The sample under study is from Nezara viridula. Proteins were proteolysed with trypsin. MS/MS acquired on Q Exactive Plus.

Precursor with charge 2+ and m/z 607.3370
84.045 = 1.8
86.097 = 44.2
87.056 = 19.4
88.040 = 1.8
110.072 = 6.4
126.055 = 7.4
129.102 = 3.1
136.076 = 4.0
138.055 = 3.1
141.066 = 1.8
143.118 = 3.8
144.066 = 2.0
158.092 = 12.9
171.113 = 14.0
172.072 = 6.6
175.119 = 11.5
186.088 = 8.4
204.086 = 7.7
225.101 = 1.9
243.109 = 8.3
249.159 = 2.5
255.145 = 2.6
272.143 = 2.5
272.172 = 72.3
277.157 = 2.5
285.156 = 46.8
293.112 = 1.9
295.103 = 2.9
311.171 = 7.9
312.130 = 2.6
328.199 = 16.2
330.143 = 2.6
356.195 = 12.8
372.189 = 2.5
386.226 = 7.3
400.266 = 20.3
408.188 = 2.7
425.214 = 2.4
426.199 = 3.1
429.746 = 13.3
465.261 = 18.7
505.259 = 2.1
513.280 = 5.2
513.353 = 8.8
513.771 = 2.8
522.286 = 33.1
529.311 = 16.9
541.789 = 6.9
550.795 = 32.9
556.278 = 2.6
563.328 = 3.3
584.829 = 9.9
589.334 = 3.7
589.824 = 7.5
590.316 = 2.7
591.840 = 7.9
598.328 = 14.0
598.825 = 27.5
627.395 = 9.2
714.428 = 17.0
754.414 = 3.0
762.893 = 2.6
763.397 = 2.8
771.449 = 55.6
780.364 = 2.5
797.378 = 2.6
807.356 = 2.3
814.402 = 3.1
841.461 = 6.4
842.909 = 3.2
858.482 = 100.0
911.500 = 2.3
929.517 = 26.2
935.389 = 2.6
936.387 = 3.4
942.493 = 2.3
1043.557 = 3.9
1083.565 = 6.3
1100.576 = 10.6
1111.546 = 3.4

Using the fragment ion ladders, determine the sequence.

The precursor sits at m/z 607.3370 with charge 2+, so the neutral mass is 1212.659 Da.

y ladder as read from the C-terminus, with water plus a proton (19.018) as the base:
y1 175.119: +156.101 = R
y2 272.172: +97.053 = P
y3 400.266: +128.094 = K
y4 513.353: +113.087 = L/I
y5 627.395: +114.042 = N
y6 714.428: +87.033 = S
y7 771.449: +57.021 = G
y8 858.482: +87.033 = S
y9 929.517: +71.035 = A
y10 1043.557: +114.040 = N
y11 1100.576: +57.019 = G
Gap from the last y ion to MH+: 113.09 = L/I

With a proton (1.007) as the starting point, the b ladder from the N-terminus reads:
b2 171.113: +170.106 = maybe A + V, or G + L/I; order not shown
b3 285.156: +114.043 = N
b4 356.195: +71.039 = A
b? 814.402: +458.207 = residues left unassigned
b? 942.493: +128.091 = K
From: last b ion; to: whole peptide (MH+ - H2O); difference: 253.16 = maybe P + R; order not shown

The peptide comes out as LGNASGSNLKPR, calculated mass 1212.657 Da. Caveat: nothing in these steps tells L from I.

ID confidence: 99%
Assigned peaks: 86.097 (imm(L/I)) | 87.056 (imm(N)) | 143.118 (a2) | 158.092 (y1-NH3) | 171.113 (b2) | 172.072 (internal GN) | 175.119 (y1) | 186.088 (internal NA) | 243.109 (internal GNA) | 255.145 (y2-NH3) | 272.172 (y2) | 285.156 (b3) | 328.199 (a4) | 330.143 (internal GNAS) | 356.195 (b4) | 372.189 (internal GSNL) | 386.226 (y7(2+)) | 400.266 (y3) | 425.214 (b5-H2O) | 426.199 (b5-NH3) | 429.746 (y8(2+)) | 465.261 (y9(2+)) | 513.280 (y10-H2O(2+)) | 513.353 (y4) | 513.771 (y10-NH3(2+)) | 522.286 (y10(2+)) | 541.789 (y11-H2O(2+)) | 550.795 (y11(2+)) | 598.328 (p-H2O(2+)) | 598.825 (p-NH3(2+)) | 627.395 (y5) | 714.428 (y6) | 754.414 (y7-NH3) | 771.449 (y7) | 797.378 (b9-NH3) | 814.402 (b9) | 841.461 (y8-NH3) | 858.482 (y8) | 911.500 (y9-H2O) | 929.517 (y9) | 942.493 (b10) | 1043.557 (y10) | 1083.565 (y11-NH3) | 1100.576 (y11)